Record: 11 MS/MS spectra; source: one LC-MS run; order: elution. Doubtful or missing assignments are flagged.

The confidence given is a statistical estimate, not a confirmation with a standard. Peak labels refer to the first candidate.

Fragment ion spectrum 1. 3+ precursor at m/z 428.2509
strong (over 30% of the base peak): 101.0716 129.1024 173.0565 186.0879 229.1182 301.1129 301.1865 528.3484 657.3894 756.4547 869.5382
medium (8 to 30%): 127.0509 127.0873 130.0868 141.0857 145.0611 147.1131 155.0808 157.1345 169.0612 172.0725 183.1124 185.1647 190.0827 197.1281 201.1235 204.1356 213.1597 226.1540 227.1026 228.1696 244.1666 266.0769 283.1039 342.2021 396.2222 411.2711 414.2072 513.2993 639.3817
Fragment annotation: y1 = 147.1131, y2 = 244.1666, y3 = 301.1865, y5 = 528.3484, y6 = 657.3894, y7 = 756.4547, y8 = 869.5382, b2 = 229.1182, y1-H2O = 129.1024, y1-NH3 = 130.0868, y2-H2O = 226.1540, y4-H2O = 411.2711, y6-H2O = 639.3817, a2 = 201.1235, internal GP-CO = 127.0873, internal DG-CO = 145.0611, internal GP = 155.0808, internal DG = 173.0565, internal LV-CO = 185.1647, internal GQ = 186.0879, internal LV = 213.1597, internal VK = 228.1696, internal DGQ = 301.1129, internal LVE = 342.2021, Q immonium = 101.0716
Best candidate: IDGQLVEVKGPK
Confidence in the match: very strong, 99%
Molecular formula: C57H99N15O18
Share of listed intensity explained: 76%
Source protein: Large ribosomal subunit protein uL6 (rplF, Q8NSX7)

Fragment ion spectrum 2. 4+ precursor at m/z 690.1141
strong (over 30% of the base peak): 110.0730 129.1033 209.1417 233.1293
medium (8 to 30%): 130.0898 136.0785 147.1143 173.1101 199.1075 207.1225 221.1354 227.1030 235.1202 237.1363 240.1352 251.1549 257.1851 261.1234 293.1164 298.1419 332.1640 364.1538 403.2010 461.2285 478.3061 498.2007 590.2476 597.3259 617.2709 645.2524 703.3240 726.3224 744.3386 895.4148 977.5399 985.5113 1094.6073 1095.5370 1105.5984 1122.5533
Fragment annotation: y1 = 147.1143, y8 = 977.5399, b4 = 478.3061, b9 = 985.5113, b10 = 1122.5533, y1-H2O = 129.1033, internal PEA = 298.1419, internal EAY = 364.1538, internal PYAA = 403.2010, internal PEAYE = 590.2476, H immonium = 110.0730, Y immonium = 136.0785
Best candidate: KLHVFSGSEHPYAAQKPEAYEIKK
Confidence in the match: weak, 60%

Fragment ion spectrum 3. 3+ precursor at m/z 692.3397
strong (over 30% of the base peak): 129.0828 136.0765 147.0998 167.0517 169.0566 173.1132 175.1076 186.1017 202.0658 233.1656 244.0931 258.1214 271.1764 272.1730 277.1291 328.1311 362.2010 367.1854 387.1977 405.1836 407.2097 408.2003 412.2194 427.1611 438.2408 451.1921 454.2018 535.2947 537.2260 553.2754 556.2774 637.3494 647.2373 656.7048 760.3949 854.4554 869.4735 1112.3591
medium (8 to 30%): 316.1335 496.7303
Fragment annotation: y4 = 438.2408, y5 = 535.2947, b5 = 556.2774, Y immonium = 136.0765
Best candidate: ANEQIEVANNTDQIPAGYK
Confidence in the match: weak, 60%

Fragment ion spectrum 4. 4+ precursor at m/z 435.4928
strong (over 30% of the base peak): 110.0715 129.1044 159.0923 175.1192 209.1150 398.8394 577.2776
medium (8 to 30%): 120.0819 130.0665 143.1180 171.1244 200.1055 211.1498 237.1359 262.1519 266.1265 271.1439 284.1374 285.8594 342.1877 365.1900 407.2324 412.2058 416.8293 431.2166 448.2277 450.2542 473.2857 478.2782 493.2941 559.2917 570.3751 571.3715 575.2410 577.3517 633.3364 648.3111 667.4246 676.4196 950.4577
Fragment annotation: y3 = 365.1900, y4 = 493.2941, y9 = 950.4577, b4 = 407.2324, b6 = 577.3517, b7 = 676.4196, y1-H2O = 129.1044, H immonium = 110.0715
Best candidate: VVAHGIVLGDDGLKMSK
Confidence in the match: strong, 90%
Molecular formula: C76H131N21O23S
Share of listed intensity explained: 22%
Source protein: Isoleucine--tRNA ligase (ileS, Q8NNP0)

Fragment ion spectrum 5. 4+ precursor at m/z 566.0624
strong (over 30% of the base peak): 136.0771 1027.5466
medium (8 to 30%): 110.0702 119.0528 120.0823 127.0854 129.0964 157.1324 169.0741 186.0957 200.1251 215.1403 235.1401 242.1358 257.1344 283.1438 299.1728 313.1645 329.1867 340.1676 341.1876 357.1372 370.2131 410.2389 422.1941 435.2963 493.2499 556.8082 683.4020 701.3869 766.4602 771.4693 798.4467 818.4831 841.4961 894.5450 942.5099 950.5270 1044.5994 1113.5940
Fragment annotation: y7 = 701.3869, y8 = 798.4467, b4 = 370.2131, y3-NH3 = 329.1867, b10-NH3 = 950.5270, internal QGI = 299.1728, Y immonium = 136.0771
Best candidate: GQALLKAPSTAYVYPGQGIQAK
Confidence in the match: weak, 60%

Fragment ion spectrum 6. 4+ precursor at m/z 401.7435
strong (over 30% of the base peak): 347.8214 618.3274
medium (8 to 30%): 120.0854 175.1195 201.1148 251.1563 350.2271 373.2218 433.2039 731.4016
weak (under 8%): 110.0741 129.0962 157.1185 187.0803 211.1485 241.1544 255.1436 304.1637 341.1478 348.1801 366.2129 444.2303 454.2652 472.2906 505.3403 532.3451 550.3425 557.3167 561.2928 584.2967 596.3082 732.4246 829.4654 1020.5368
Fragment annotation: y1 = 175.1195, y2 = 304.1637, y3 = 433.2039, y4 = 561.2928, y5 = 618.3274, y6 = 731.4016, y6 2+ = 366.2129, b3 = 350.2271, b5 = 550.3425, H immonium = 110.0741
Best candidate: LVHLSLLPLGKEER
Confidence in the match: very strong, 99%
Molecular formula: C73H126N20O20
Share of listed intensity explained: 35%
Source protein: succinate dehydrogenase (Cgl0372, Q8NTD5)

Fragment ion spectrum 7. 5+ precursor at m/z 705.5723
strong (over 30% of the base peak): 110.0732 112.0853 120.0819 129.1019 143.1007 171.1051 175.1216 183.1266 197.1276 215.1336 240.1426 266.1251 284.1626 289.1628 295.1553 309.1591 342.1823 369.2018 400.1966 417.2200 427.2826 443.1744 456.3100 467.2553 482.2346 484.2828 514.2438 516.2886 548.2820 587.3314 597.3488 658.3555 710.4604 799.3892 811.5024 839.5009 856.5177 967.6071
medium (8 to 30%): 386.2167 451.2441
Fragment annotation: y1 = 175.1216, y3 = 289.1628, y4 = 417.2200, y5 = 516.2886, y6 = 587.3314, y7 = 658.3555, b4 = 484.2828, b6 = 710.4604, b7 = 839.5009, b8 = 967.6071, y4-NH3 = 400.1966, b4-NH3 = 467.2553, a7 = 811.5024, H immonium = 110.0732, F immonium = 120.0819
Best candidate: RVVEILEKPTEDINTITFHLGNGASMAAVQGGR
Confidence in the match: strong, 90%
Molecular formula: C152H251N45O49S
Share of listed intensity explained: 45%
Source protein: Acetate kinase (ackA, P77845)

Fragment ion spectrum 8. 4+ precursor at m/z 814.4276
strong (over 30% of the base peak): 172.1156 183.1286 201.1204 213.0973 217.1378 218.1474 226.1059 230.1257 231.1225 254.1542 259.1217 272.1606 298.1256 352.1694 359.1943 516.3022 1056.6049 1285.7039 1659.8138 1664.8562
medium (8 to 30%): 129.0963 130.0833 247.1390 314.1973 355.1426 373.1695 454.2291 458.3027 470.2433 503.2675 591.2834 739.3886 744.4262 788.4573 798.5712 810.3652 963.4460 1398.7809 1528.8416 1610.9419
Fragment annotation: y4 = 458.3027, y7 = 798.5712, y11 = 1285.7039, y12 = 1398.7809, a2 = 217.1378
Best candidate: MLLSALTQEETSGTKHELNDEEVLKVIAR
Confidence in the match: weak, 60%

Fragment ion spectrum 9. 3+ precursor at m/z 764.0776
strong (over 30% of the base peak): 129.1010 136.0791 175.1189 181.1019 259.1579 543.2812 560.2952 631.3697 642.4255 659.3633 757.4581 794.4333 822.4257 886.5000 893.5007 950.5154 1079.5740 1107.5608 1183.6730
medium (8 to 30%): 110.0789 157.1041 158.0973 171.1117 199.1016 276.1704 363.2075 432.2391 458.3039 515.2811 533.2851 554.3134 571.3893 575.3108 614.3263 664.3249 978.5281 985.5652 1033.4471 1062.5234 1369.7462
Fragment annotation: y1 = 175.1189, y4 = 458.3039, y5 = 571.3893, y6 = 642.4255, y7 = 757.4581, y8 = 886.5000, y9 = 985.5652, y11 = 1183.6730, y13 = 1369.7462, b3 = 432.2391, b4 = 560.2952, b5 = 659.3633, b6 = 822.4257, b8 = 978.5281, b9 = 1107.5608, a5 = 631.3697, a6 = 794.4333, a8 = 950.5154, internal IG = 171.1117
Best candidate: RFQQVYVGEPTVEDAIGILR
Confidence in the match: very strong, 99%
Molecular formula: C103H164N28O31
Share of listed intensity explained: 57%
Source protein: Chaperone protein ClpB (clpB, P53532)

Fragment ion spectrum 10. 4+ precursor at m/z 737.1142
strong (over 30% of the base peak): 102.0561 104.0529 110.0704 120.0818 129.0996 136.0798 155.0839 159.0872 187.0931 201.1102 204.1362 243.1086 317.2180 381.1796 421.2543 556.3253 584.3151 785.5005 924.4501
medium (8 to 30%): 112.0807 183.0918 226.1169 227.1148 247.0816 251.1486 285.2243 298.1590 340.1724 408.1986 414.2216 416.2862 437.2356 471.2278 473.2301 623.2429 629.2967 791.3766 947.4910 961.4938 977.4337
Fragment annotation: y2 = 204.1362, y3 = 317.2180, y4 = 416.2862, b4 = 421.2543, b5 = 584.3151, b9 = 924.4501, a5 = 556.3253, E immonium = 102.0561, M immonium = 104.0529, H immonium = 110.0704, F immonium = 120.0818
Best candidate: AVLHYPGGEFEMDIIEASEGNNGVVLGK
Confidence in the match: weak, 60%

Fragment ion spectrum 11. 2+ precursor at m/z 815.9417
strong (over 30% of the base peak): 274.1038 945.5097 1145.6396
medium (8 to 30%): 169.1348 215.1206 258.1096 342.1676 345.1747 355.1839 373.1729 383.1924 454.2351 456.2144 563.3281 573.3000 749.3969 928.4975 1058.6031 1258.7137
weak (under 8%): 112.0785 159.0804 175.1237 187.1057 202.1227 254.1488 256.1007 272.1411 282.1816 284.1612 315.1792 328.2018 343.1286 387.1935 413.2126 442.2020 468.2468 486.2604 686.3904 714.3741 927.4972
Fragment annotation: y5 = 563.3281, y7 = 749.3969, y9 = 945.5097, y10 = 1058.6031, y11 = 1145.6396, y12 = 1258.7137, b3 = 274.1038, b4 = 373.1729, b5 = 486.2604, y3-NH3 = 328.2018, y9-H2O = 927.4972, y9-NH3 = 928.4975, b5-H2O = 468.2468, internal PVG = 254.1488, internal GEA = 258.1096, internal PVGE = 383.1924
Best candidate: TGDVLSIPVGEAFLGR
Confidence in the match: strong, 90%
Molecular formula: C73H119N19O23
Share of listed intensity explained: 64%
Source protein: ATP synthase subunit alpha (atpA, Q79VG7)

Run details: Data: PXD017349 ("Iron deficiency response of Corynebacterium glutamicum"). The analysed material came from Corynebacterium glutamicum ATCC 13032. Sample conditions: strain: ATCC 13032; genotype: wild type; material: cells; medium: glucose minimal medium; time: late exponential phase; treatment: regular iron; dose: 36 µM iron. The sample was digested using trypsin. Acquisition instrument: TripleTOF 6600.